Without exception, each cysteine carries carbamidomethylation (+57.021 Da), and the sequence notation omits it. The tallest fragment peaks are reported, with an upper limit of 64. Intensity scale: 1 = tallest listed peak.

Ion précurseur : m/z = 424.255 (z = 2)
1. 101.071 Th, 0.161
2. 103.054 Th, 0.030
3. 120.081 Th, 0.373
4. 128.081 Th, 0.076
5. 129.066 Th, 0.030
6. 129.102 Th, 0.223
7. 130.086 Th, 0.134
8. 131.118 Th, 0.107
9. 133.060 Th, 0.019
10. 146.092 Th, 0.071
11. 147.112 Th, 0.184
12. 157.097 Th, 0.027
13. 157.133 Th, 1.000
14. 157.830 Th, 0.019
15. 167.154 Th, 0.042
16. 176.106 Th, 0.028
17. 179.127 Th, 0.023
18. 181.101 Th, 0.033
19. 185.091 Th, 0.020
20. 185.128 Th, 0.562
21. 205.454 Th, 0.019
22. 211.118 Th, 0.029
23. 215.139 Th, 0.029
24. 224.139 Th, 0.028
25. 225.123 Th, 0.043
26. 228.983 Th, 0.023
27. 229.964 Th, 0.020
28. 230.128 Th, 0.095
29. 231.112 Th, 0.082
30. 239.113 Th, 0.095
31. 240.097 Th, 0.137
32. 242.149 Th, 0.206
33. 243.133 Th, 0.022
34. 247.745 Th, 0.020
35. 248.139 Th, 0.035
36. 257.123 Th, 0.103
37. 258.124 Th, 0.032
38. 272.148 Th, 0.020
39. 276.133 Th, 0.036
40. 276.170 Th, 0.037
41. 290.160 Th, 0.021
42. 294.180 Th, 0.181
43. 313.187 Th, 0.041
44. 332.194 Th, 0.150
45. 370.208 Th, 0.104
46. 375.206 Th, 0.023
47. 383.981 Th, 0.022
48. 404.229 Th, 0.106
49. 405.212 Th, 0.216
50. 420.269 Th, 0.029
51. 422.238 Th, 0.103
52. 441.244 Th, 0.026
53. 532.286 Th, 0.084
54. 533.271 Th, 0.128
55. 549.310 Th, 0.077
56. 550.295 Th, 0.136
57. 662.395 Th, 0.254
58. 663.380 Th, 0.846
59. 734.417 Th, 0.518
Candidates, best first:
  LALQQFK 99%
Formula: C40H66N10O10 | Calculated monoisotopic mass: 846.4963 Da | Bonds covered: 6 of 6 | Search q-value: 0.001 | Source protein: CD36 family protein (Bma-scav-3, A0A4E9F492) | Residues: 165-171 | Protein's organism: Brugia malayi | Order not fixed by the main ion series: none
Peak identities: 101.071 (imm(Q)), 120.081 (imm(F)), 129.102 (y1-H2O), 130.086 (y1-NH3), 147.112 (y1), 157.133 (a2), 185.128 (b2), 242.149 (int LQ), 248.139 (int QF-CO), 257.123 (int QQ), 276.133 (int QF), 276.170 (y2-H2O), 294.180 (y2), 313.187 (int ALQ), 332.194 (y5 2+), 370.208 (int LQQ), 404.229 (y3-H2O), 405.212 (y3-NH3), 422.238 (y3), 441.244 (int ALQQ), 532.286 (y4-H2O), 533.271 (y4-NH3), 550.295 (y4), 663.380 (y5), 734.417 (y6)

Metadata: Sample: Brugia malayi. Sample conditions: material: whole worms; time: adult female; treatment: PNGase F deglycosylation in 18O water; extract: total tryptic peptides (no enrichment). For digestion, trypsin was used. Acquisition: HCD on Q Exactive.